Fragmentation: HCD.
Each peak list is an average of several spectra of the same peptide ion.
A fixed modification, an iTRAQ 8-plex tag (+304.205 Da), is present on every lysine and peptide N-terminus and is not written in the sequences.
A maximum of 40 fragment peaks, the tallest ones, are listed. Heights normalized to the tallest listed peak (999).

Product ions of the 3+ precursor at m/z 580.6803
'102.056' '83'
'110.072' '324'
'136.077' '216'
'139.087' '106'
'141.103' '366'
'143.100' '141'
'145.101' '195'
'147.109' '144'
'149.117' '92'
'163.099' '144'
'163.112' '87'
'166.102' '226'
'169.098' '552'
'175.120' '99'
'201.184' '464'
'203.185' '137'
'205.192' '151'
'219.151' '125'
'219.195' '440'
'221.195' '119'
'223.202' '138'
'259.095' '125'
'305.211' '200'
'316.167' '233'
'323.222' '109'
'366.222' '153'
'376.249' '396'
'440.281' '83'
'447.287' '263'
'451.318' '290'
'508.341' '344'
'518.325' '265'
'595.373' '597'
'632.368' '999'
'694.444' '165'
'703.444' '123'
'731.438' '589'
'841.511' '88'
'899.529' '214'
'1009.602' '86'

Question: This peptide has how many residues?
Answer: It contains 12 residues.

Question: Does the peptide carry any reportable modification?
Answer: No modification to report.

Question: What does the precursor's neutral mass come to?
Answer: First m/z − 1.00728, then × 3: 1739.019 Da.

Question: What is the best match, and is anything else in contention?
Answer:
  AAANVPAFVSGK [very strong]

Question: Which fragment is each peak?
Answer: y1+ = 451.32, y2+ = 508.34, y3+ = 595.37, y4+ = 694.44, y5+ = 841.51, y7+ = 1009.60, b1+ = 376.25, b2+ = 447.29, b3+ = 518.33, b4+ = 632.37, b5+ = 731.44, b7+ = 899.53, a5+ = 703.44, PA-CO internal = 141.10, PA internal = 169.10, PAF internal = 316.17, tag ion = 305.21

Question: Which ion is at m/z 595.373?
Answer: Peak m/z 595.373 -> y3+: the last 3 residues (SGK), charge 1+.

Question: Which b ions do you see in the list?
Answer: b1, b2, b3, b4, b5 and b7.

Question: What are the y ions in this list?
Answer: y1, y2, y3, y4, y5 and y7.